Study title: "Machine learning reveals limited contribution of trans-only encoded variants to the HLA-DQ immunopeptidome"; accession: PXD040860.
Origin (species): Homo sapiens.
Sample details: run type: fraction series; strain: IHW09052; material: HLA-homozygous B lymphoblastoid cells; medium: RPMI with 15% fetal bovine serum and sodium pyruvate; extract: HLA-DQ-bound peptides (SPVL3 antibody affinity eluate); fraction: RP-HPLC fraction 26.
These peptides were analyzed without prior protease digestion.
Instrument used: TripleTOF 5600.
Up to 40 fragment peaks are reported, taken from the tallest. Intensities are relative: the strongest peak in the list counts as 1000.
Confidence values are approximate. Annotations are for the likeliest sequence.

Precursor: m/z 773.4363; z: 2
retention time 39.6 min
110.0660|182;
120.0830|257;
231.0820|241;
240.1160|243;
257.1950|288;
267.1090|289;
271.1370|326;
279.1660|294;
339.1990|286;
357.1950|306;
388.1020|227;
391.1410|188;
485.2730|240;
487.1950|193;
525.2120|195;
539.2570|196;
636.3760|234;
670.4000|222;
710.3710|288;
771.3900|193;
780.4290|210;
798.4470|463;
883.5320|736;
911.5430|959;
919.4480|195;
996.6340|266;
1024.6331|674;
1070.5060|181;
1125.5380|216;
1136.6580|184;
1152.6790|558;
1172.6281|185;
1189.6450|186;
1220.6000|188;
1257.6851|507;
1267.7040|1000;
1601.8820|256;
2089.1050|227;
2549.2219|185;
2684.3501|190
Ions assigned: 279.1660 is y2 | 670.4000 is b6 | 798.4470 is b7 | 911.5430 is b8 | 1024.6331 is b9 | 1152.6790 is b11 | 1267.7040 is b12 | 780.4290 is b7-H2O | 883.5320 is a8 | 996.6340 is a9 | 120.0830 is F immonium
Suggested sequence: EIARTVQILGADFI
Certainty: very likely, 90%
Close rivals: none found
Molecular formula: C70H116N18O21
Bonds covered: 6 of 13
Protein match: Tartrate-resistant acid phosphatase type 5 (ACP5, P13686)
Residues: 53-66
Species: Homo sapiens
Neutral mass: 1544.858 Da
Order not fixed by the main ion series: E1-V6, G10-A11, F13-I14